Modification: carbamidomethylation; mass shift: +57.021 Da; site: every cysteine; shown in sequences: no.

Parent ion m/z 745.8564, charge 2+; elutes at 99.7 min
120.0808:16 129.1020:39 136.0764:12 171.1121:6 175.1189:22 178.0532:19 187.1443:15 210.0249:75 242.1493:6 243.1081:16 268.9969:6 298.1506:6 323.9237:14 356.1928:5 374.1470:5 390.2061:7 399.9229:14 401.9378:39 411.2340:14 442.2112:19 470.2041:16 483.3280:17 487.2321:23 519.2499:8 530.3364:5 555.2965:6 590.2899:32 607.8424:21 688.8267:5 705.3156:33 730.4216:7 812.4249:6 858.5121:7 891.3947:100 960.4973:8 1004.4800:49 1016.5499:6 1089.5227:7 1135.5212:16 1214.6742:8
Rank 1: IGANMIWDAEASGR
Reliability: almost certain
Alternatives: none
Mods: none
Formula: C63H99N19O21S
Monoisotopic mass: 1489.6984 Da
Precursor error: -0.1 ppm
Explained intensity: 47%
Bond coverage: 10 of 13
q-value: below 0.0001
Precursor neutral mass: 1489.698 Da
Labelled peaks:
| m/z | ion |
|---|---|
| 175.1189 | y1 |
| 390.2061 | y4 |
| 519.2499 | y5 |
| 590.2899 | y6 |
| 705.3156 | y7 |
| 891.3947 | y8 |
| 1004.4800 | y9 |
| 1135.5212 | y10 |
| 171.1121 | b2 |
| 242.1493 | b3 |
| 356.1928 | b4 |
| 487.2321 | b5 |
| 470.2041 | b5-NH3 |
| 243.1081 | int. GAN |
| 374.1470 | int. GANM |

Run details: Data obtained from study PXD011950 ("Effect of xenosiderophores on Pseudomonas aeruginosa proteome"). The sample was sourced from Pseudomonas aeruginosa PAO1. Experimental condition: strain: PAO1; material: cell lysate; medium: iron-starvation medium. Cleaved with trypsin. Measured on Q Exactive.